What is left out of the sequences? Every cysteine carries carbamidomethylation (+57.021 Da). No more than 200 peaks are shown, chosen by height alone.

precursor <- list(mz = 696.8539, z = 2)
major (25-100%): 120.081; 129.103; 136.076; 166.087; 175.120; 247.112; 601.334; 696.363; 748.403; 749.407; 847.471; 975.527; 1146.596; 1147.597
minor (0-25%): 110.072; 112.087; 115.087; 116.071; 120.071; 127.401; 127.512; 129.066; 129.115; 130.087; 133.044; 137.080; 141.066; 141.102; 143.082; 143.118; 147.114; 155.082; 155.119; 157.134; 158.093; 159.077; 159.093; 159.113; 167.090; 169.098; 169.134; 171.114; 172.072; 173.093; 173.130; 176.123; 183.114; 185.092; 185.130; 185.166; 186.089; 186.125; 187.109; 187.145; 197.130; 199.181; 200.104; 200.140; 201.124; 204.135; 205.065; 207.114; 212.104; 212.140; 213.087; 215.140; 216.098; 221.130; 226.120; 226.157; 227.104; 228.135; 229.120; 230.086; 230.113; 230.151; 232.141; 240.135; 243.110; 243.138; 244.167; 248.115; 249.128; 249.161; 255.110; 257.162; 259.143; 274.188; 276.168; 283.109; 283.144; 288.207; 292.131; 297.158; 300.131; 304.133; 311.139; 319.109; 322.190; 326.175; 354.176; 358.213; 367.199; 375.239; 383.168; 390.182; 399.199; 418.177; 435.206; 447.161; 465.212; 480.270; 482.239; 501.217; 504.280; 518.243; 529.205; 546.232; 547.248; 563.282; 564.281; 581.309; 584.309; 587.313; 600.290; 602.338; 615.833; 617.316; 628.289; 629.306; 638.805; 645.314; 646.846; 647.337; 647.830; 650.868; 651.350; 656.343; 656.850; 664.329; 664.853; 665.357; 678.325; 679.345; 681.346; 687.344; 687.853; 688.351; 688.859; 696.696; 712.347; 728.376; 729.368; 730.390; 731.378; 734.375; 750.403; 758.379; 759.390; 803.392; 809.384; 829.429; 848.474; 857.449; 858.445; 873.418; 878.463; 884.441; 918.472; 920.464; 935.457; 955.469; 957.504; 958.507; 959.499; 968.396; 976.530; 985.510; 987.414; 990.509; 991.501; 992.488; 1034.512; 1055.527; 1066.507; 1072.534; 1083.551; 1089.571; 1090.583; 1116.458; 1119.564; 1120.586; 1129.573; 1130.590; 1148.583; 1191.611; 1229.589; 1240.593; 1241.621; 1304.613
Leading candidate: VM[+15.9949]GNQVFPEVTR
Assignment confidence: very high
Next best: none close
PTMs: oxidation on M2
Share of listed intensity explained: 53%
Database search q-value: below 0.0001
Protein match: Plakophilin-1 (PKP1, Q13835)
Position in protein: 631-642
Observed mass: 1391.693 Da
Ions assigned: 175.120 = y1 +R, 276.168 = y2 +T, 375.239 = y3 +V, 504.280 = y4 +E, 601.334 = y5 +P, 748.403 = y6 +F, 847.471 = y7 +V, 975.527 = y8 +Q, 1089.571 = y9 +N, 1146.596 = y10 +G, 247.112 = b2 +VM[+15.9949], 304.133 = b3 +G, 418.177 = b4 +N, 546.232 = b5 +Q, 158.093 = y1-NH3, 259.143 = y2-NH3, 358.213 = y3-NH3, 584.309 = y5-NH3, 730.390 = y6-H2O, 731.378 = y6-NH3, 958.507 = y8-NH3, 1129.573 = y10-NH3, 638.805 = y11-NH3++, 183.114 = b2-CH4SO, 240.135 = b3-CH4SO, 354.176 = b4-CH4SO, 482.239 = b5-CH4SO, 529.205 = b5-NH3, 581.309 = b6-CH4SO, 728.376 = b7-CH4SO, 390.182 = a4, 518.243 = a5, 664.853 = precursor-CH4SO++, 687.853 = precursor-H2O++, 172.072 = int GN, 173.130 = int VT-CO, 200.140 = int QV-CO, 201.124 = int VT, 205.065 = int M[+15.9949]G, 227.104 = int PE, 228.135 = int QV, 229.120 = int EV, 243.110 = int NQ, 300.131 = int GNQ, 319.109 = int M[+15.9949]GN, 326.175 = int PEV, 399.199 = int GNQV, 112.087 = Imm-R-NH3, 120.081 = Imm-F, 129.115 = Imm-R, 176.123 = y1 13C, 248.115 = b2 13C, 602.338 = y5 13C, 665.357 = precursor-CH4SO++ 13C, 688.351 = precursor-H2O++ 13C, 688.859 = precursor-H2O++ 13C2, 749.407 = y6 13C, 750.403 = y6 13C2, 848.474 = y7 13C, 976.530 = y8 13C, 1090.583 = y9 13C, 1147.597 = y10 13C

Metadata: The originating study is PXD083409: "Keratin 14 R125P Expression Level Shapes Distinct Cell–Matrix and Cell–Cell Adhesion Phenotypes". Sample species: Homo sapiens. The proteins underwent trypsin digestion. Run on Q Exactive HF.